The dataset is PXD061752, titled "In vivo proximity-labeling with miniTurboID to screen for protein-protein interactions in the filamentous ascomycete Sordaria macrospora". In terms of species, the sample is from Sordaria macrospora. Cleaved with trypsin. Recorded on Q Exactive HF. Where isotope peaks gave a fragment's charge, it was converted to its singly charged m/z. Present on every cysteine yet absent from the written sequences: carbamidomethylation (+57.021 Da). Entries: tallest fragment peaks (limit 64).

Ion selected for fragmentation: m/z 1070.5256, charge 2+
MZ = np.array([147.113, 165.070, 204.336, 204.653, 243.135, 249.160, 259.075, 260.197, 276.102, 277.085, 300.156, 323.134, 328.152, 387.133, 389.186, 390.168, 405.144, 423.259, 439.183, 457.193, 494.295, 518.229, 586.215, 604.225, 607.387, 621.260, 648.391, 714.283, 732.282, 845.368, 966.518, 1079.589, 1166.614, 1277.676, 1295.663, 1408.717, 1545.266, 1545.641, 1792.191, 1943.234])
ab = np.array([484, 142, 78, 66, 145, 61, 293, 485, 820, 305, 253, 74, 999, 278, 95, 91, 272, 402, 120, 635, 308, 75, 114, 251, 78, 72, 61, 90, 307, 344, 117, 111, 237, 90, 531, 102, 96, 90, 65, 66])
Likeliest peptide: [Formyl]-ADLEM[Oxidation]QIESLTEELAYLK
Reliability: 85%
Other possibilities: anything else, 15%
Chemical formula: C93H150N20O35S
Monoisotopic mass: 2139.0293 Da
Precursor error: +3.4 ppm
Intensity explained: 90%
Bond coverage: 13 of 17
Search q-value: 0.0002
Protein match: Keratin, type I cytoskeletal 10 (KRT10, P13645)
Measured neutral mass: 2139.037 Da
Order taken from the database: A1-L3, T11-E13
Peak labels: 328.152: b3; 276.102: internal-M[Oxidation]Q; 457.193: b4; 1295.663: y11; 260.197: y2; 147.113: y1; 423.259: y3; 845.368: b7; 494.295: y4; 732.282: b6; 277.085: internal-EM[Oxidation]; 259.075: internal-EM[Oxidation]-H2O; 387.133: internal-EM[Oxidation]Q-H2O; 405.144: internal-EM[Oxidation]Q; 300.156: a3; 604.225: b5; 1166.614: y10; 243.135: internal-LE; 439.183: b4-H2O; 966.518: y8; 586.215: b5-H2O; 1079.589: y9; 389.186: internal-M[Oxidation]QI; 390.168: internal-LEM[Oxidation]; 714.283: b6-H2O; 1277.676: y11-H2O; 607.387: y5; 518.229: internal-LEM[Oxidation]Q